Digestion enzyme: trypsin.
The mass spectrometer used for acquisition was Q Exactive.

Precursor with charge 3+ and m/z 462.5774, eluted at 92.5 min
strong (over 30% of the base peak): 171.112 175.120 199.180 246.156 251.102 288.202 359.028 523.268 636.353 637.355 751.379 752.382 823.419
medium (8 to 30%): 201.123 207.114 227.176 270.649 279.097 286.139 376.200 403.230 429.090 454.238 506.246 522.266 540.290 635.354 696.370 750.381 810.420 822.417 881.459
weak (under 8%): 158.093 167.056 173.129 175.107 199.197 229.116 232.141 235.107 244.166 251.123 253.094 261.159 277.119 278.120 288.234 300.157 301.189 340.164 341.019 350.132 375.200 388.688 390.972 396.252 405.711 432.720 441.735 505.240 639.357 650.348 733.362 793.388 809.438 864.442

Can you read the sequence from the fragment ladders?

The precursor sits at m/z 462.5774 with charge 3+, so the neutral mass is 1384.710 Da.

Here is the y series, read from the C-terminus and starting from water plus a proton (19.018):
y1 175.120: +156.102 = R
y2 288.202: +113.082 = L/I
y3 403.230: +115.028 = D
y4 540.290: +137.060 = H
y5 639.357: +99.067 = V
y6 696.370: +57.013 = G
y7 810.420: +114.050 = N
y8 881.459: +71.039 = A
Mass difference, last y ion to MH+: 504.26 = a gap that this step does not resolve

The steps fix {504.26}ANGVHDLR, where a mass stands for residues that they leave open. Read L as L or I.

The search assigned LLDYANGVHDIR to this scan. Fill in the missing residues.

504.26 Da is LLDY, whose residues add up to 504.258.
Peptide mass: 1384.710 Da (calculated).

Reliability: very strong
Matched peaks: 288.202 = y2 | 199.180 = a2 | 523.268 = y4-NH3 | 175.120 = y1 | 696.370 = y6 | 810.420 = y7 | 881.459 = y8 | 540.290 = y4 | 403.230 = y3 | 227.176 = b2 | 270.649 = y4 2+ | 639.357 = y5 | 158.093 = y1-NH3 | 864.442 = y8-NH3 | 793.388 = y7-NH3 | 405.711 = y7 2+ | 350.132 = internal-DYA | 432.720 = y8-NH3 2+